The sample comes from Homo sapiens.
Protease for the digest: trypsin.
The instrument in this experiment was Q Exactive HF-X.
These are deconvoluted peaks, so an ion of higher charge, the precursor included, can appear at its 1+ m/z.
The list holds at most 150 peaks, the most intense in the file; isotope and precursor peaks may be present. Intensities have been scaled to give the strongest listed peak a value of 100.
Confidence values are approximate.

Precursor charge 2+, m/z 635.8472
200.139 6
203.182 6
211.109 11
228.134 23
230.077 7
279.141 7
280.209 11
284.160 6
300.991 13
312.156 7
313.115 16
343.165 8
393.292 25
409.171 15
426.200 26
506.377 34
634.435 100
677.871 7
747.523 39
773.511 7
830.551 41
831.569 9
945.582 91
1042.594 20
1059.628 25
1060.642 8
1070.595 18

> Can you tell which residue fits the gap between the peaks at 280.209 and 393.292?
The gap equals 113.083 and corresponds to leucine or isoleucine (L/I), which has a residue mass of 113.084.

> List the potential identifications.
#1 LNDT[+79.9663]IQLLVR[+6.0201] (prob. 99%)

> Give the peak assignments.
200.139 a2; 211.109 b2-NH3; 228.134 b2; 230.077 int(ND); 280.209 y2; 343.165 b3; 393.292 y3; 426.200 b4-H3PO4; 506.377 y4; 747.523 y6; 830.551 y7-H3PO4; 945.582 y8-H3PO4; 1059.628 y9-H3PO4

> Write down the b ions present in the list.
b2 and b3.

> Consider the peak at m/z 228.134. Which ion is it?
Assignment for m/z 228.134: b2, i.e. the first 2 residues (LN), charge 1+.

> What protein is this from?
E3 ubiquitin-protein ligase UHRF1 (UHRF1, Q96T88), residues 65 to 74.